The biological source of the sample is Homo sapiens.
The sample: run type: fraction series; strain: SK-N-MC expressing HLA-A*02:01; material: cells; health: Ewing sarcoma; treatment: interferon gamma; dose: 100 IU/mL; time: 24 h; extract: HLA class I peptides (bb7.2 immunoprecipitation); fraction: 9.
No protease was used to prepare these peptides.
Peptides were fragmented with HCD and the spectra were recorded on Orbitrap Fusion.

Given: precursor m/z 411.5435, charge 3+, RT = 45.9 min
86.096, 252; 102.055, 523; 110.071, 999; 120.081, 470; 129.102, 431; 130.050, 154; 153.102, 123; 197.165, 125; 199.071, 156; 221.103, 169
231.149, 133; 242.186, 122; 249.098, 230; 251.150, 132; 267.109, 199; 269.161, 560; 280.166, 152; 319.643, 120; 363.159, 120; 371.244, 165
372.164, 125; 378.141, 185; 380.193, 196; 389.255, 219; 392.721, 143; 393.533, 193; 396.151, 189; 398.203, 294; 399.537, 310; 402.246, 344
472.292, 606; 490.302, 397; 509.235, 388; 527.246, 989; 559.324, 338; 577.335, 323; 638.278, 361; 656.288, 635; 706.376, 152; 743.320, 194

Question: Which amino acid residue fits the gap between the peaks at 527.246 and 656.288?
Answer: Observed difference: 129.042. Matching residue: glutamate (E). Residue mass: 129.043.

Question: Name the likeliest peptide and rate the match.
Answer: KLFTSEEEHL
Match probability: 99%

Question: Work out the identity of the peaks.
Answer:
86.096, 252 imm(L/I); 102.055, 523 imm(E); 110.071, 999 imm(H); 120.081, 470 imm(F); 129.102, 431 ?; 130.050, 154 ?; 153.102, 123 ?; 197.165, 125 ?; 199.071, 156 ?; 221.103, 169 ?
231.149, 133 ?; 242.186, 122 b2; 249.098, 230 int. EH-18; 251.150, 132 y2-18; 267.109, 199 int. EH; 269.161, 560 y2; 280.166, 152 b5-18^2; 319.643, 120 y5-18^2; 363.159, 120 y6-18^2; 371.244, 165 b3-18
372.164, 125 y6^2; 378.141, 185 int. EEH-18; 380.193, 196 y3-18; 389.255, 219 b3; 392.721, 143 ?; 393.533, 193 ?; 396.151, 189 int. EEH; 398.203, 294 y3; 399.537, 310 ?; 402.246, 344 ?
472.292, 606 b4-18; 490.302, 397 b4; 509.235, 388 y4-18; 527.246, 989 y4; 559.324, 338 b5-18; 577.335, 323 b5; 638.278, 361 y5-18; 656.288, 635 y5; 706.376, 152 b6; 743.320, 194 y6

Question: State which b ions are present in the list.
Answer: b2, b3, b4, b5 and b6.

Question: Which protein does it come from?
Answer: Zinc finger and BTB domain-containing protein 40 (ZBTB40, Q9NUA8), residues 596 to 605.